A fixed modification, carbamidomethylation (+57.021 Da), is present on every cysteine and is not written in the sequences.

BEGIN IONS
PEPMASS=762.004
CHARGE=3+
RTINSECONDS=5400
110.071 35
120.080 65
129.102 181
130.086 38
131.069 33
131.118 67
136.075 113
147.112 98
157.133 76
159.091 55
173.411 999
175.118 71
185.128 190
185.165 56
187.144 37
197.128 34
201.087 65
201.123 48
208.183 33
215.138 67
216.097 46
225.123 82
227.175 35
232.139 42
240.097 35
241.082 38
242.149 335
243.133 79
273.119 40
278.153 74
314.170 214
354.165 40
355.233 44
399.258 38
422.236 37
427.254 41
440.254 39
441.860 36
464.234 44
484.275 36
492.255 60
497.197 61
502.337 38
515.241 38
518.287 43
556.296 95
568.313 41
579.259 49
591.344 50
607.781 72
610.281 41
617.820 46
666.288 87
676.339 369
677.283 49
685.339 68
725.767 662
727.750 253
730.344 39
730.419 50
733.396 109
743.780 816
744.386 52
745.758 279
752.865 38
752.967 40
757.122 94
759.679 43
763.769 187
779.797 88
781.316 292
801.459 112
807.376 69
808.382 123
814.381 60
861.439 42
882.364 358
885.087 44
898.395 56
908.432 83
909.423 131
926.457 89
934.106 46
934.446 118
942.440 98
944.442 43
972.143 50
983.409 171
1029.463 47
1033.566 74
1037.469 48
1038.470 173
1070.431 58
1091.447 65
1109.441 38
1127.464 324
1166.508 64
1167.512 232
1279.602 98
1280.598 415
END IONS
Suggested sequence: IAELEEEQSQGSTTN[Deamidated]SDWMK, 99%
Molecular formula: C94H146N24O40S; Calculated mass: 2282.9849 Da; Backbone bonds with an ion: 17 of 19; Measured neutral mass: 2282.990 Da; Residues the ladder does not order: I1-A2, G11-S12
Annotation:
  129.102 y1-H2O
  130.086 y1-NH3
  131.069 y2-NH3++
  147.112 y1
  157.133 a2
  159.091 immonium W
  185.128 b2
  273.119 SQG internal
  278.153 y2
  314.170 b3
  399.258 a4
  427.254 b4
  464.234 y3
  556.296 b5
  579.259 y4
  666.288 y5
  685.339 b6
  781.316 y6
  814.381 b7
  882.364 y7
  942.440 b8
  983.409 y8
  1029.463 b9
  1127.464 y10

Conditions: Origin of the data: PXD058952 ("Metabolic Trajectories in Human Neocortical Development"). In terms of species, the sample is from Homo sapiens. The enzyme used for digestion was trypsin. The mass spectrometer used was Orbitrap Fusion, with HCD as the fragmentation method.